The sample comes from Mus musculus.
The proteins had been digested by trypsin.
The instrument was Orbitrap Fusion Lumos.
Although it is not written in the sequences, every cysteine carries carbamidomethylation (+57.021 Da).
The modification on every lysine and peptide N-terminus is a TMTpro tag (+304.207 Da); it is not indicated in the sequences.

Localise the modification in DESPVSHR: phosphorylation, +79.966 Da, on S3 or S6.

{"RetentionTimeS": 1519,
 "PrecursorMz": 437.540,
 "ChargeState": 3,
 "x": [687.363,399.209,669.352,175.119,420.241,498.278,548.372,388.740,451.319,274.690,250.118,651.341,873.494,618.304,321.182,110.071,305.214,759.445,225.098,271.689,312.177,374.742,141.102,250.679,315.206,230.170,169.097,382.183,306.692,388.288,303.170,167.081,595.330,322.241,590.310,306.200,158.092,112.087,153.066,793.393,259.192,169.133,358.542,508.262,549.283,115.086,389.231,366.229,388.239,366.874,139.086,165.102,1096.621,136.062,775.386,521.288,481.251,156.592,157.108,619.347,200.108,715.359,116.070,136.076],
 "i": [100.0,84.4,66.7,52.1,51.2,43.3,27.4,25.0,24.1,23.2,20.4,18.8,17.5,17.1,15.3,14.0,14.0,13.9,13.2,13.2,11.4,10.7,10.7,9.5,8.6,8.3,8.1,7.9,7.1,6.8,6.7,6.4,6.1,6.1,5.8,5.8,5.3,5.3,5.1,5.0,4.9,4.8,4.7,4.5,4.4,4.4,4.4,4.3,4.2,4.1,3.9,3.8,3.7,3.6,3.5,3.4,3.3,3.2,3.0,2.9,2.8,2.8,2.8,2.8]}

DES[+79.9663]PVSHR, with S3 as the site. The evidence from y3 at 399.209, y4 at 498.278 and y5 at 595.330 fits S3 and not S6.

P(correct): 0.99
Annotated peaks:
  399.209 y3
  175.119 y1
  420.241 b1
  498.278 y4
  618.304 b3-H3PO4
  110.071 Imm-H
  305.214 intact tag
  312.177 y2
  382.183 y3-NH3
  595.330 y5
  158.092 y1-NH3
  112.087 Imm-R-NH3
  793.393 y7-H3PO4
  549.283 b2
  521.288 a2
  481.251 y4-NH3
  156.592 y2 2+
  157.108 y1-H2O
  200.108 y3 2+
  715.359 b4-H3PO4